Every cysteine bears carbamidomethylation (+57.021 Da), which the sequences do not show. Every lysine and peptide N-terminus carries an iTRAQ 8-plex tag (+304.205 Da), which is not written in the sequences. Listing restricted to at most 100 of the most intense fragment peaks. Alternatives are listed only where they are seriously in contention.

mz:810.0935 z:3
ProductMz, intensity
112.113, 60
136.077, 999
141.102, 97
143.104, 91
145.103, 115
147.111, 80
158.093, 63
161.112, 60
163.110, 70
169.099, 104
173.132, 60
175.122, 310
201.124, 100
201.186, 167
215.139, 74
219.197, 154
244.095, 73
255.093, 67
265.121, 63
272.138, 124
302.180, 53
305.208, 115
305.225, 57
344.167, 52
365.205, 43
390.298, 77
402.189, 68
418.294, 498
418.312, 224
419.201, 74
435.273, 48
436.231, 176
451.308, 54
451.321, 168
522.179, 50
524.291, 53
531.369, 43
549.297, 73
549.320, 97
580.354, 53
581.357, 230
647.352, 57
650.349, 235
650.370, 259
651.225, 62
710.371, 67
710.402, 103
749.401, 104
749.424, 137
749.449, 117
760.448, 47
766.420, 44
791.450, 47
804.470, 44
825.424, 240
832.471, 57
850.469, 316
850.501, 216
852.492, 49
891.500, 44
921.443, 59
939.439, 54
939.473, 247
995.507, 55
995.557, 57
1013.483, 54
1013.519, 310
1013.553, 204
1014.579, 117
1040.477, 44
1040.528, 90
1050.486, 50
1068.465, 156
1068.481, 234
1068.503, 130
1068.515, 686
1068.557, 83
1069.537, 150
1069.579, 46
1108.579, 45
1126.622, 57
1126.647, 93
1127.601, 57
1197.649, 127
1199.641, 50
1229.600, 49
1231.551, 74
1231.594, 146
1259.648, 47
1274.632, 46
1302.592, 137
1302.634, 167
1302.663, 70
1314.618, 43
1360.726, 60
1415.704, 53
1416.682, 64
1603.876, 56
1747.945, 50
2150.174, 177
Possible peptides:
- LYEDNEYALYTVTLFNR (confidence 99%)
Mods: only the fixed ones
Precursor error: +13.2 ppm
Backbone bonds with an ion: 15 of 16
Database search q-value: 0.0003
Observed mass: 2427.259 Da
Order not shown by the fragments: F15-N16
Peak annotations:
136.077 immonium Y
1068.515 b6
418.294 b1
850.469 y7
175.122 y1
650.370 y5
939.473 b5
825.424 b4
581.357 b2
1013.553 y8
436.231 y3
1302.634 b8
1231.594 b7
749.424 y6
1197.649 y10
272.138 y2-NH3
710.402 b3
201.124 internal TV
549.320 y4
390.298 a1
419.201 y3-NH3
215.139 internal TL
158.093 y1-NH3
265.121 internal YT
1360.726 y11
832.471 y7-H2O
1126.622 y9
1415.704 b9
1050.486 b6-H2O

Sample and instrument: Taxon: Arachis hypogaea. Sample details: run type: fraction series; material: shell; extract: high-pH reversed-phase peptide fraction; itraq channels: mixed treatment conditions. The protease used was trypsin. The data come from TripleTOF 5600.